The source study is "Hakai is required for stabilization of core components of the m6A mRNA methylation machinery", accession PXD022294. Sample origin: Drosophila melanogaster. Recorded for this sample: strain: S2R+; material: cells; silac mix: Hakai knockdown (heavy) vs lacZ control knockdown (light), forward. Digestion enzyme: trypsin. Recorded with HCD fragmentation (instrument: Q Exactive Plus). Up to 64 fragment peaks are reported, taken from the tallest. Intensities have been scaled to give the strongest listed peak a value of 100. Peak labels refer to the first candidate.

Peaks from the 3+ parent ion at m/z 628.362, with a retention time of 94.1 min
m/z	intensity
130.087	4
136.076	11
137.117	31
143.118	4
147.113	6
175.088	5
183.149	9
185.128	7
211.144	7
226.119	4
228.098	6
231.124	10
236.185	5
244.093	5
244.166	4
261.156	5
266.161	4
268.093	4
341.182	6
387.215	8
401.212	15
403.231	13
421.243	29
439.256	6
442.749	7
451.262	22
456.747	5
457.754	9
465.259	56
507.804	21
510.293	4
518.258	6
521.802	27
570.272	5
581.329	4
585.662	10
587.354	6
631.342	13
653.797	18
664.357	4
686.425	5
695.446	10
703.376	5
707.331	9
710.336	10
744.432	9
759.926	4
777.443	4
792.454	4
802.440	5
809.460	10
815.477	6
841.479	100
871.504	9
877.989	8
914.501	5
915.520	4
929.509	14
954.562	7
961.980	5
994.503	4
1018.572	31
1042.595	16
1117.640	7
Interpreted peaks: y1 +K = 147.113; y2 +N = 261.156; y4 +AA = 403.231; y5 +D = 518.258; y6 +I = 631.342; y7 +I = 744.432; y8 +P = 841.479; y8 2+ = 421.243; y9 +I = 954.562; y13 2+ = 759.926; y14 2+ +V = 809.460; y15 2+ +H = 877.989; y15 3+ = 585.662; b2 +KH = 266.161; b6 = 792.454; b7 +H = 929.509; b7 2+ = 465.259; b8 +I = 1042.595; b8 2+ = 521.802; y1-NH3 = 130.087; b7-NH3 2+ = 456.747; internal IP-CO = 183.149; internal IP = 211.144; internal PIID = 439.256; internal PIIDA = 510.293; internal PIIDAA = 581.329
Putative peptide: KHVLQWHIPIIDAANK
Certainty: 99%
Lower-ranked matches: none
PTMs: none
Theoretical neutral mass: 1882.0577 Da
Share of listed intensity explained: 53%
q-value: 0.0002
Measured neutral mass: 1882.064 Da
Order not shown by the fragments: L4-W6